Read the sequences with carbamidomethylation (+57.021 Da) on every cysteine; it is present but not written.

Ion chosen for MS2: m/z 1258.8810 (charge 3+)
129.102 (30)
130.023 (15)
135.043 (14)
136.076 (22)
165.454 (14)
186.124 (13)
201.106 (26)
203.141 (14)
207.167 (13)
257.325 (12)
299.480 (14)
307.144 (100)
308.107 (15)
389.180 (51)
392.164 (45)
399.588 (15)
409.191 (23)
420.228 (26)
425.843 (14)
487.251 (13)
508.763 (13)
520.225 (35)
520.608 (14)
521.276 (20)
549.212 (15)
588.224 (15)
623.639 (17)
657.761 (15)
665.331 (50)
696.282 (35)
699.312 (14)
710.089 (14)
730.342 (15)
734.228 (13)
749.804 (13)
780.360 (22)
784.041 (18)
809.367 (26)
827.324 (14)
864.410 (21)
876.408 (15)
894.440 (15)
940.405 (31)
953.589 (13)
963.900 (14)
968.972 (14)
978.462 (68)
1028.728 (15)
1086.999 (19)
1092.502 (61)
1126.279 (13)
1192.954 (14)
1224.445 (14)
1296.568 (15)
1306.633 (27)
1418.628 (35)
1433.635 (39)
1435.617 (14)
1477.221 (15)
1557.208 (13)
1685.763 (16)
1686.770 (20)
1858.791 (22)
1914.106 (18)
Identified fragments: 307.144 y2 +CK, 420.228 y3 +I, 521.276 y4 +T, 665.331 y6 +GS, 780.360 y7 +D, 978.462 y9 +PT, 1092.502 y10 +N, 1306.633 y12 +TI, 1685.763 y15 +TYD, 392.164 b3 +MPY, 520.225 b4 +Q, 827.324 b6 +CF, 940.405 b7 +I, 129.102 y1-H2O, 201.106 a2, 389.180 internal-PYQ, 549.212 internal-PYQC, 696.282 internal-PYQCF, 809.367 internal-PYQCFI, 136.076 imm Y, 1686.770 y15 M+1
Proposed peptide: MPYQCFIN[+0.9840]GQFTDADDGKTYDTINPTDGSTICK
Estimated confidence: 0.75
Competing matches: MPYQCFINGQ[+0.9840]FTDADDGKTYDTINPTDGSTICK (confidence 0.10)
Same sequence; the site is what is uncertain.
Protein: Mitochondrial 10-formyltetrahydrofolate dehydrogenase (ALDH1L2, Q3SY69)

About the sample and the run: The specimen is from Homo sapiens. The sample: clinical group: histologically normal; time: adult; material: pancreas; extract: basic reversed-phase peptide fractionation; method: basic reversed-phase fractionation, LTQ Orbitrap Elite; fraction: 11. enzyme=trypsin. These are HCD spectra.